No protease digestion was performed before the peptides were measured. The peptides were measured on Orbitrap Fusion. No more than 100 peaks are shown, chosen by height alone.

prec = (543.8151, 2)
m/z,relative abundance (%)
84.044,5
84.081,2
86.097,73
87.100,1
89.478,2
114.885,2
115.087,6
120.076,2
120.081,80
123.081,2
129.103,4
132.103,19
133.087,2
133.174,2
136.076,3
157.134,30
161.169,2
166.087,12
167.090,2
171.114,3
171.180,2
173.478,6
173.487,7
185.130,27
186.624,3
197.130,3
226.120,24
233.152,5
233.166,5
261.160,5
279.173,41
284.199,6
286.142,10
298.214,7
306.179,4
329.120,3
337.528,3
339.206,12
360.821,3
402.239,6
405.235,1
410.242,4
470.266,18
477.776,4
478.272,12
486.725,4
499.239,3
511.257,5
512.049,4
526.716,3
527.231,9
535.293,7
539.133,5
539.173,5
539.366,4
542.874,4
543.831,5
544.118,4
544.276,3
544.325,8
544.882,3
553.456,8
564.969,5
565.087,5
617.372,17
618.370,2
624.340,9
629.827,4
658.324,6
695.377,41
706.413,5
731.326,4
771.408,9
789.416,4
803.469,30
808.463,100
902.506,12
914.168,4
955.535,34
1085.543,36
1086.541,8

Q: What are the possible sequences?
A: AILGDPQIFL, 99%

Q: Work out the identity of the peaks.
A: 132.10 = y1 +L; 279.17 = y2 +F; 617.37 = y5 +PQI; 789.42 = y7 +GD; 902.51 = y8 +L; 185.13 = b2 +AI; 298.21 = b3 +L; 470.27 = b5 +GD; 695.38 = b7 +PQ; 808.46 = b8 +I; 955.54 = b9 +F; 261.16 = y2-H2O; 771.41 = y7-H2O; 157.13 = a2; 171.11 = internal LG; 226.12 = internal PQ; 284.20 = internal ILG; 286.14 = internal LGD; 339.21 = internal PQI; 84.04 = immonium Q-NH3; 86.10 = immonium L/I; 120.08 = immonium F; 87.10 = immonium L/I isotope; 618.37 = y5 isotope

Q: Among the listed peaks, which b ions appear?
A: b2, b3, b5, b7, b8 and b9.

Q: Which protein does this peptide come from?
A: ABC-type organic anion transporter ABCA8 (ABCA8, O94911), residues 630 to 639.

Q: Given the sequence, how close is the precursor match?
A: Error +3.3 ppm vs. calculated m/z 543.8133.

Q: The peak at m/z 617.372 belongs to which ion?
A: The identity of the m/z 617.372 peak is y5: the last 5 residues (PQIFL), charge 1+.